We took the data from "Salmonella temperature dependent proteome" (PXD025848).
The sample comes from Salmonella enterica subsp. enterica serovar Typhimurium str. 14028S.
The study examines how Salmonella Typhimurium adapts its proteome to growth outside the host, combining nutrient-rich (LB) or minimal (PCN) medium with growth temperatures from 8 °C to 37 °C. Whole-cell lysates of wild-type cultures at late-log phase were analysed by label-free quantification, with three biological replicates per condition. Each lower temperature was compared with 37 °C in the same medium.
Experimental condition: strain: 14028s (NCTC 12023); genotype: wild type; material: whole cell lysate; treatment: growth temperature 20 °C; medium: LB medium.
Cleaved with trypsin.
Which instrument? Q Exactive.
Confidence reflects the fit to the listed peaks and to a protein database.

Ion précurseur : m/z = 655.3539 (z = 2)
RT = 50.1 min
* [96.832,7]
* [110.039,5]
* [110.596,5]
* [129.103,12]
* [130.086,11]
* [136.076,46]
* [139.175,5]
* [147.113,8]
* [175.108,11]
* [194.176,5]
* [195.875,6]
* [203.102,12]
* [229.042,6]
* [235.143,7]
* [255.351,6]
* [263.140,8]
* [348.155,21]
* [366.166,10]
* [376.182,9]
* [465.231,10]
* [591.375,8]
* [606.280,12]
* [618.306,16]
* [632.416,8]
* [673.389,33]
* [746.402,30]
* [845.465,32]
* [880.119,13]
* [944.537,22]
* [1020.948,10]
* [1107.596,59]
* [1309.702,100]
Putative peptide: TTYVVKELNDK
Confidence: secure
Mods: none; Molecular formula: C58H96N14O20; Theoretical neutral mass: 1308.6925 Da; Explained intensity: 77%; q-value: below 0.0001; Residues the ladder does not order: E7-L8, N9-D10
Fragment annotation:
* [96.832,7] "none"
* [110.039,5] "none"
* [110.596,5] "none"
* [129.103,12] "y1-H2O"
* [130.086,11] "y1-NH3"
* [136.076,46] "imm(Y)"
* [139.175,5] "none"
* [147.113,8] "y1"
* [175.108,11] "a2"
* [194.176,5] "none"
* [195.875,6] "none"
* [203.102,12] "b2"
* [229.042,6] "none"
* [235.143,7] "int. YV-CO"
* [255.351,6] "none"
* [263.140,8] "int. YV"
* [348.155,21] "b3-H2O"
* [366.166,10] "b3"
* [376.182,9] "y3"
* [465.231,10] "b4"
* [591.375,8] "none"
* [606.280,12] "none"
* [618.306,16] "y5"
* [632.416,8] "none"
* [673.389,33] "none"
* [746.402,30] "y6"
* [845.465,32] "y7"
* [880.119,13] "none"
* [944.537,22] "y8"
* [1020.948,10] "none"
* [1107.596,59] "y9"
* [1309.702,100] "precursor"